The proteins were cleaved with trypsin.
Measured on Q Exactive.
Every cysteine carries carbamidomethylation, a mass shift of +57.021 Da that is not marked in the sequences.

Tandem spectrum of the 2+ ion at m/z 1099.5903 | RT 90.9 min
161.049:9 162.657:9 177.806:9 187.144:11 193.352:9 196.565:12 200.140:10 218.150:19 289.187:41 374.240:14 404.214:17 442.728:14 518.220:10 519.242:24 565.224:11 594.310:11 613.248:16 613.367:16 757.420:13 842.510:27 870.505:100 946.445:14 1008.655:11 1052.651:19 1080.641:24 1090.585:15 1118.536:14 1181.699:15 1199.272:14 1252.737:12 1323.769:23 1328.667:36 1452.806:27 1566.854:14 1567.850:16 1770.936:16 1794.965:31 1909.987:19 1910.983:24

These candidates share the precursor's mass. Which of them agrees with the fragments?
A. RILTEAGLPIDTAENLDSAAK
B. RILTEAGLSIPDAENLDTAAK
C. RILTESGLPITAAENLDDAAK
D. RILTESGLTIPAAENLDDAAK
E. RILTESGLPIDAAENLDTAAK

Select C (RILTESGLPITAAENLDDAAK). Tally of matched b and y ions: 4 for A, 4 for B, 18 for C, 16 for D and 9 for E.

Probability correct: 0.99
Assigned peaks:
200.140,y2-H2O
218.150,y2
289.187,y3
404.214,y4
519.242,y5
613.367,b5
757.420,b7
842.510,a8
870.505,b8
946.445,y9
1052.651,a10
1080.641,b10
1090.585,prec-H2O++
1118.536,y11
1181.699,b11
1252.737,b12
1323.769,b13
1328.667,y13
1452.806,b14
1566.854,b15
1567.850,b15 isotope
1794.965,b17
1909.987,b18
1910.983,y19-H2O